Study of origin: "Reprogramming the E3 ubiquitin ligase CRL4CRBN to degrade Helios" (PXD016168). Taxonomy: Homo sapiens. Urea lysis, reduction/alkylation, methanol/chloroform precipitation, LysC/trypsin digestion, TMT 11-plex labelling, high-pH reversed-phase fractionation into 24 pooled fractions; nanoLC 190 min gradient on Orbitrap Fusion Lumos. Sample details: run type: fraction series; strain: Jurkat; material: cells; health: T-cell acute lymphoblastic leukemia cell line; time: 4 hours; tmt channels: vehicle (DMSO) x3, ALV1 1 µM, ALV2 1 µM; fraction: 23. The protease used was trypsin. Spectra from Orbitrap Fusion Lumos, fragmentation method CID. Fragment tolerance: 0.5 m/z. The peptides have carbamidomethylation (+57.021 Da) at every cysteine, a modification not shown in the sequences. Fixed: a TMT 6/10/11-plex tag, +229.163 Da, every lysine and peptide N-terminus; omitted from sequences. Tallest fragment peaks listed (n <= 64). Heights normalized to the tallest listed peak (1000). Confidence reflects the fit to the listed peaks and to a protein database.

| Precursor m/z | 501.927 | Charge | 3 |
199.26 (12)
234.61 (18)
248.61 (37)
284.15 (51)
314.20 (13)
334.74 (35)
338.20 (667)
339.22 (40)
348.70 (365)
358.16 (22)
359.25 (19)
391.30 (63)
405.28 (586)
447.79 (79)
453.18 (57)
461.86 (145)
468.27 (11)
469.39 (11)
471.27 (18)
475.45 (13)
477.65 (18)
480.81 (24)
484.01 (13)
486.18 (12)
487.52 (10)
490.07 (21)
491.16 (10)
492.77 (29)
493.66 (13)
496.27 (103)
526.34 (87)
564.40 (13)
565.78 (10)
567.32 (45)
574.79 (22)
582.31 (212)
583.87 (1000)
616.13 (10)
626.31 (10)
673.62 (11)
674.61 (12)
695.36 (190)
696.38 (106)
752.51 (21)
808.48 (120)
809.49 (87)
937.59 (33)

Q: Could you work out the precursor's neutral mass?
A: The calculation (m/z − 1.00728) × 3 returns 1502.759 Da.

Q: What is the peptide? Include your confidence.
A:
  EHAELIEDYR - 99%

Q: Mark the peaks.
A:
  248.61 b2^2
  284.15 b3^2
  338.20 y2
  453.18 y3
  461.86 b6^2
  496.27 b2
  526.34 b7^2
  567.32 b3
  574.79 b8-18^2
  582.31 y4
  583.87 b8^2
  695.36 y5
  808.48 y6
  937.59 y7

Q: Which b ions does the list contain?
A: b2, b3, b6, b7 and b8.

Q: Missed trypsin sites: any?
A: No missed sites.